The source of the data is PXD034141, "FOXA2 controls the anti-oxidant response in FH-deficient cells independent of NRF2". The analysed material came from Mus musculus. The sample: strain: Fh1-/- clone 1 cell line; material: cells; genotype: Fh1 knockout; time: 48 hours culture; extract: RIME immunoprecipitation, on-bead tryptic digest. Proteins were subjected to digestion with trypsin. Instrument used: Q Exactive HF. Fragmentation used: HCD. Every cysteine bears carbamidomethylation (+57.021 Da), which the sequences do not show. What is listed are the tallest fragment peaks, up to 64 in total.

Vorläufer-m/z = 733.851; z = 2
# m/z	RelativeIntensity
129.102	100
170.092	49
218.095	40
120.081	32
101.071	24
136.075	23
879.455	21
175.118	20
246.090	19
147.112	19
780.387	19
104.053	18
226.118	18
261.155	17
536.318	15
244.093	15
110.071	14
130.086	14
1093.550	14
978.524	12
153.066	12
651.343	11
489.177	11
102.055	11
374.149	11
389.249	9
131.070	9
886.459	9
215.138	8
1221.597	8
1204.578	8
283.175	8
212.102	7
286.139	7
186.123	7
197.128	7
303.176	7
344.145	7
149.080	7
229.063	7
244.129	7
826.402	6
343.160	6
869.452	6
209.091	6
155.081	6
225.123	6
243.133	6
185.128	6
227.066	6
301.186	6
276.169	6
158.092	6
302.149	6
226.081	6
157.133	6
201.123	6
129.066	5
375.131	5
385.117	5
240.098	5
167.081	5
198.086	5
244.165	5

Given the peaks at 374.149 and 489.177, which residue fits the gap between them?
The difference is 115.028, which corresponds to aspartate (D), residue mass 115.027.

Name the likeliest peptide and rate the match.
NMQDVVEDFKNK (confidence 99%)

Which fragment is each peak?
y1 (147.112) | y2 (261.155) | y3 (389.249) | y4 (536.318) | y5 (651.343) | y6 (780.387) | y7 (879.455) | y8 (978.524) | y9 (1093.550) | b2 (246.090) | b3 (374.149) | b4 (489.177) | y1-H2O (129.102) | y1-NH3 (130.086) | y2-NH3 (244.129) | y10-NH3 (1204.578) | b2-NH3 (229.063) | a2 (218.095) | int. QDV (343.160) | int. VED (344.145) | int. MQD (375.131) | imm. Q (101.071) | imm. E (102.055) | imm. M (104.053) | imm. F (120.081)